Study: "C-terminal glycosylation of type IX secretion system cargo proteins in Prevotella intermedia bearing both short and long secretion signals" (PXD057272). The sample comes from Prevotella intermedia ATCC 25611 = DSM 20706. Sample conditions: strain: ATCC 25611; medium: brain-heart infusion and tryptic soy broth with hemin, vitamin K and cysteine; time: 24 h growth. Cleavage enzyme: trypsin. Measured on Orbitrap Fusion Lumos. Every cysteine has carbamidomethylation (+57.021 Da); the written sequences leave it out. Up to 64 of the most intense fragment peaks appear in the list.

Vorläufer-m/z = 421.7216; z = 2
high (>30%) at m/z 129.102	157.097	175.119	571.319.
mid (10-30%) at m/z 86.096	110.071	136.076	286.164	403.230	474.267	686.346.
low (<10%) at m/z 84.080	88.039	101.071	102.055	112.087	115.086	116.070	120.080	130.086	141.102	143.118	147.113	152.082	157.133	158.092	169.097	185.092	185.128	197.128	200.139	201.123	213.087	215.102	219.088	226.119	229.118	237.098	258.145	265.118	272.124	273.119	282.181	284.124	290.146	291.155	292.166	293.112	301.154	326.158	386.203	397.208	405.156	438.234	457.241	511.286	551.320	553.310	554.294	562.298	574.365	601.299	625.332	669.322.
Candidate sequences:
#1 GVDPALDR [almost certain]
Modified residues: none
Theoretical neutral mass: 841.4294 Da
Error: -0.9 ppm
Share of listed intensity explained: 80%
Backbone bonds with an ion: 6 of 7
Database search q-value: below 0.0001
Order not fixed by the main ion series: G1-V2
Interpreted peaks:
imm(L/I) 86.096
imm(D) 88.039
imm(R-NH3) 112.087
a2 129.102
internal PA-CO 141.102
b2 157.097
internal AL-CO 157.133
y1-NH3 158.092
internal PA 169.097
y1 175.119
internal DP-CO 185.092
internal AL 185.128
internal LD-CO 201.123
internal DP 213.087
internal VD 215.102
internal LD 229.118
b3 272.124
y2-NH3 273.119
internal PAL 282.181
internal DPA 284.124
y5++ 286.164
y2 290.146
y3-NH3 386.203
internal DPAL 397.208
y3 403.230
y4-NH3 457.241
y4 474.267
y5-H2O 553.310
y5-NH3 554.294
y5 571.319
y6-NH3 669.322
y6 686.346